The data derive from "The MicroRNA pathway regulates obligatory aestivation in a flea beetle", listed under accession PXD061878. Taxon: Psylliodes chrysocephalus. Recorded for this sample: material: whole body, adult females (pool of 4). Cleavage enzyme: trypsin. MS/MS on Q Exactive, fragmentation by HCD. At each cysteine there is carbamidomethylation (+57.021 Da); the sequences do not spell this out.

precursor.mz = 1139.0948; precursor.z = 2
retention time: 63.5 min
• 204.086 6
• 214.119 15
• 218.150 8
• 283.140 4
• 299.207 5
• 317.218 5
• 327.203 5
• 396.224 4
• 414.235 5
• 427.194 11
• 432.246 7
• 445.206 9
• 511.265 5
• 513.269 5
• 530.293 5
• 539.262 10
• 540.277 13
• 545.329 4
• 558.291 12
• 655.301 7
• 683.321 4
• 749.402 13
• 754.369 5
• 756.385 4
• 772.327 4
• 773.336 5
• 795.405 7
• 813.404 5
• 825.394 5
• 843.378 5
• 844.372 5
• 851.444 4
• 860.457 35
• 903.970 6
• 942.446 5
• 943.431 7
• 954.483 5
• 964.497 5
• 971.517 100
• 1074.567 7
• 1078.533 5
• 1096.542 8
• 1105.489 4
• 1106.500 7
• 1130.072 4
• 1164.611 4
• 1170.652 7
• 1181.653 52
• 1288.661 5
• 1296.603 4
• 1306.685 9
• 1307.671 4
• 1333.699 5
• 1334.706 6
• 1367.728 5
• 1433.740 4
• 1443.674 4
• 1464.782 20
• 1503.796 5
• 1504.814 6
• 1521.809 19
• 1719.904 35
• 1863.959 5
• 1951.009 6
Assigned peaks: y2 +AK at 218.150, y3 +V at 317.218, y4 +D at 432.246, y5 +L at 545.329, y9 at 971.517, y11 +PI at 1181.653, y12 +W at 1367.728, y13 +P at 1464.782, y14 +G at 1521.809, y16 +PT at 1719.904, y16++ at 860.457, y17++ +S at 903.970, y18 +G at 1863.959, y19 +S at 1951.009, b3 +AAA at 214.119, b4 +L at 327.203, b5 +S at 414.235, b7 +GS at 558.291, b9 +PT at 756.385, b10 +G at 813.404, b12 +PW at 1096.542, b14 +PI at 1306.685, y3-H2O at 299.207, y9-NH3 at 954.483, y14-H2O at 1503.796, y16-H2O++ at 851.444, b5-H2O at 396.224, b7-H2O at 540.277, b10-H2O at 795.405, b12-H2O at 1078.533, b14-H2O at 1288.661, a7 at 530.293, int. PSNQ at 427.194, int. PTGPW at 539.262, int. PSNQLD at 655.301
Top hit: AAALSGSPTGPWPIPSNQLDVAK (99%)
Chemical formula: C102H161N27O32 | Theoretical neutral mass: 2276.1801 Da | Error: -2.2 ppm | Intensity explained: 74% | Bond coverage: 14 of 22 | Protein's organism: Psylliodes chrysocephalus